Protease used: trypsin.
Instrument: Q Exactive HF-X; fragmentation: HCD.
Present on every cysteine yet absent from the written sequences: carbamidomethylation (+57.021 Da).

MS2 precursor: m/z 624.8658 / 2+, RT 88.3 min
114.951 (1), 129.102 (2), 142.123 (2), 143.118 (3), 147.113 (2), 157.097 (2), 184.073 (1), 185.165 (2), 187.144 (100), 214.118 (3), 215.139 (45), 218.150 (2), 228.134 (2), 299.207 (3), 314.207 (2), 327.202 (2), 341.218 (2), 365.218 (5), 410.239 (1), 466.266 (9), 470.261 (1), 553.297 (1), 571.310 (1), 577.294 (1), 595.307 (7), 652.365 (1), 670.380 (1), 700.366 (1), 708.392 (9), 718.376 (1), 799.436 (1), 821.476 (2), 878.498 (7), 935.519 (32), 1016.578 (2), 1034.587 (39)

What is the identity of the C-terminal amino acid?
K = lysine.

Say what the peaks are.
y1 at 147.113, y2 at 218.150, y3 at 365.218, y4 at 466.266, y5 at 595.307, y6 at 708.392, y7 at 821.476, y8 at 878.498, y9 at 935.519, y10 at 1034.587, b2 at 215.139, b3 at 314.207, y1-H2O at 129.102, y5-H2O at 577.294, y10-H2O at 1016.578, b5-H2O at 410.239, a2 at 187.144, internal VG at 157.097, internal VGG at 214.118, internal GGL at 228.134, internal IVGG at 327.202, internal GGLL at 341.218

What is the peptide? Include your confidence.
TIVGGLLETFAK 0.99